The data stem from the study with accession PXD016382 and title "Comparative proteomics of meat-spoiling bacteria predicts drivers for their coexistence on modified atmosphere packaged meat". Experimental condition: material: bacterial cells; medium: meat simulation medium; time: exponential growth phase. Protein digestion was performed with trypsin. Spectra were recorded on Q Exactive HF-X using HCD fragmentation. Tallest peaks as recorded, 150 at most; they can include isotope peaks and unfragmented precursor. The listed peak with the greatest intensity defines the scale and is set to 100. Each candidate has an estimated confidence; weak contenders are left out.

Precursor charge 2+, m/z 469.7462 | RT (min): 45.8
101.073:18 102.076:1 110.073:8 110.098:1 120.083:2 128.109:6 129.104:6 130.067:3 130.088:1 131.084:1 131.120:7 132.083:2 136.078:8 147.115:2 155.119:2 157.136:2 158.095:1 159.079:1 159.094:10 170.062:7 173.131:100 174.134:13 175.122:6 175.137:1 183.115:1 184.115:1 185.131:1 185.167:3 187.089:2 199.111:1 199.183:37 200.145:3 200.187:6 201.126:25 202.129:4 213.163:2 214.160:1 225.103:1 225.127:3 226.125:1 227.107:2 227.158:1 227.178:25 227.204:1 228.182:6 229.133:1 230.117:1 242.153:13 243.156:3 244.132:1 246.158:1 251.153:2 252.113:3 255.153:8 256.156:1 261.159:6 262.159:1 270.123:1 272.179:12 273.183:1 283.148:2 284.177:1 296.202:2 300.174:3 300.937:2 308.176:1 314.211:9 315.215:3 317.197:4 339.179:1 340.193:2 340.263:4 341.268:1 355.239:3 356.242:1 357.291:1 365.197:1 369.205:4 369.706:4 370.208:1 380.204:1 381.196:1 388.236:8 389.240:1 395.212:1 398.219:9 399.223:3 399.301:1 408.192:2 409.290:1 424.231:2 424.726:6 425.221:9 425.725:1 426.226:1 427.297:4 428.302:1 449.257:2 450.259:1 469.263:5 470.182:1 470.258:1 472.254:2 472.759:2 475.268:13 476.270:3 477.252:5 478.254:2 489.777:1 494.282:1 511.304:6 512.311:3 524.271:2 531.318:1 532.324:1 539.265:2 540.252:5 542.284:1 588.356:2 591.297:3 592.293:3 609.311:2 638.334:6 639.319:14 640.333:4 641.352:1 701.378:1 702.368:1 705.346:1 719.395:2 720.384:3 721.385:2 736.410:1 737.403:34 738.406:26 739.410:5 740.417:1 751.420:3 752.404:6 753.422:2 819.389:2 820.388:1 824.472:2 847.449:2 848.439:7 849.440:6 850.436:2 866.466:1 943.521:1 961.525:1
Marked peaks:
175.122 → y1 +R
425.221 → y3 +YS
540.252 → y4 +N(deam)
639.319 → y5 +V
752.404 → y6 +L
300.174 → b2 +WL
158.095 → y1-NH3
408.192 → y3-NH3
272.179 → a2
136.078 → imm Y
159.094 → imm W
273.183 → a2 isotope
426.226 → y3 isotope
Putative IDs:
* WLVN(deam)YSR	0.85
PTMs: deamidation on N4
Chemical formula: C44H63N11O12
Share of listed intensity explained: 11%
Bond coverage: 5 of 6